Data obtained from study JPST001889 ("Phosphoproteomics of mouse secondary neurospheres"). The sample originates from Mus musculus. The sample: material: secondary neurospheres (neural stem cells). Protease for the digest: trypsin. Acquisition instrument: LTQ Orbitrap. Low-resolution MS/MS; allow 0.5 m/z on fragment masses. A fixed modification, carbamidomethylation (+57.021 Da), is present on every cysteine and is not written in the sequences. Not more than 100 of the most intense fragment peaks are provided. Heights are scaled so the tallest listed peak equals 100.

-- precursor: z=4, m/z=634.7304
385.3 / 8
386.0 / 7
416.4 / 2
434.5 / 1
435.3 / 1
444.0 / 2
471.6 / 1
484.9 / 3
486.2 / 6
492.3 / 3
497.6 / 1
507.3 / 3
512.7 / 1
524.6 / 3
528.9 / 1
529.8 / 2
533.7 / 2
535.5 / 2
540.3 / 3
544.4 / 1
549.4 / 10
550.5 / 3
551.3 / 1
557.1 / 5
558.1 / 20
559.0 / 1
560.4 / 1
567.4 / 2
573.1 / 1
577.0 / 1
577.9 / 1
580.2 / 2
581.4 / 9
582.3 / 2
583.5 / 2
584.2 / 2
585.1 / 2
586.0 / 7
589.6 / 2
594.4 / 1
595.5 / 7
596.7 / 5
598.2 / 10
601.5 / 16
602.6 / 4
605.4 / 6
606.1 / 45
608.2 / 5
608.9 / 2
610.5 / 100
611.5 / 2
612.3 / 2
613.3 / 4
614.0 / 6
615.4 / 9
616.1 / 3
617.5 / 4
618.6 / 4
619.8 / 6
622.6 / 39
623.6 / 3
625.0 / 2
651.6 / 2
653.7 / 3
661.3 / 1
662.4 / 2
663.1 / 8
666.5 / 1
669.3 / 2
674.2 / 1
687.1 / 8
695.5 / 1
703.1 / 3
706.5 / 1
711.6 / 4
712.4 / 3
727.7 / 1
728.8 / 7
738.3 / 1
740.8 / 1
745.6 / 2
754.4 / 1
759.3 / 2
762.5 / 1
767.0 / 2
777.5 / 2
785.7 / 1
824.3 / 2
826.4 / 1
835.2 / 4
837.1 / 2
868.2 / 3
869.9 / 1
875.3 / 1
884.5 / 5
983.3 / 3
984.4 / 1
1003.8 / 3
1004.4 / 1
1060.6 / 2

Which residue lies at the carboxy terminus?
Arginine, symbol R.

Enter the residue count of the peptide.
Number of residues: 19.

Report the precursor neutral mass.
Subtract 1.00728 from the m/z and multiply the result by 4: 2534.892 Da.

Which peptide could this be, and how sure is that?
FHDS(ph)EGDDT(ph)EETEDYRQFR
Assignment confidence: very likely
Other possibilities: nothing close

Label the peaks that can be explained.
606.1 -> y4; 385.3 -> y5++; 558.1 -> y8++; 622.6 -> y9++; 687.1 -> y10++; 868.2 -> b7; 983.3 -> b8; 711.6 -> b11++; 598.2 -> b5-H3PO4 or b10-H3PO4++; 610.5 -> precursor-H3PO4++++; 984.4 -> b8 M+1

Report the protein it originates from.
Bcl-2-associated transcription factor 1 (Bclaf1, Q8K019), residues 392 to 410.

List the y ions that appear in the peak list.
y4, y5, y8, y9 and y10.